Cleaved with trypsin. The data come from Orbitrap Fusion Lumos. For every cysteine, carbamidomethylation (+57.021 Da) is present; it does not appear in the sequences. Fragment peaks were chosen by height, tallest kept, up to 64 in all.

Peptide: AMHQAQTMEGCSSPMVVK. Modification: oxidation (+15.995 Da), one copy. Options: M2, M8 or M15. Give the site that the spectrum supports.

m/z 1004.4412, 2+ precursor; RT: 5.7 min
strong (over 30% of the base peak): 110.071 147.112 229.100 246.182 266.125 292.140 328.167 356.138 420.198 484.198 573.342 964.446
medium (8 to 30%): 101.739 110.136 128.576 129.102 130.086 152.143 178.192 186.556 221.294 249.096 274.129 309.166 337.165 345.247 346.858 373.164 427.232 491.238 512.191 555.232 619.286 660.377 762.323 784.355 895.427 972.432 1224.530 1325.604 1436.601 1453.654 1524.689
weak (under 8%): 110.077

There is a fit between b3 at 356.138, b4 at 484.198 and y14 at 1524.689 and M2, and none between b3 at 356.138, b4 at 484.198 and y14 at 1524.689 and M8. M2 accounts for b3 at 356.138, b4 at 484.198 and y5 at 573.342, which M15 cannot do. The modification is located at M2, i.e. AM[Oxidation]HQAQTMEGCSSPMVVK.

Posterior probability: 0.99
Ions assigned: 110.071 imm. H; 129.102 y1-18; 130.086 y1-17; 147.112 y1; 229.100 internal-PM; 246.182 y2; 266.125 internal-HQ; 292.140 b3-64; 328.167 internal-PMV; 345.247 y3; 356.138 b3; 420.198 b4-64; 484.198 b4; 491.238 b5-64; 555.232 b5; 573.342 y5; 660.377 y6; 784.355 b7; 964.446 y9; 1224.530 y11; 1325.604 y12; 1436.601 y13-17; 1453.654 y13; 1524.689 y14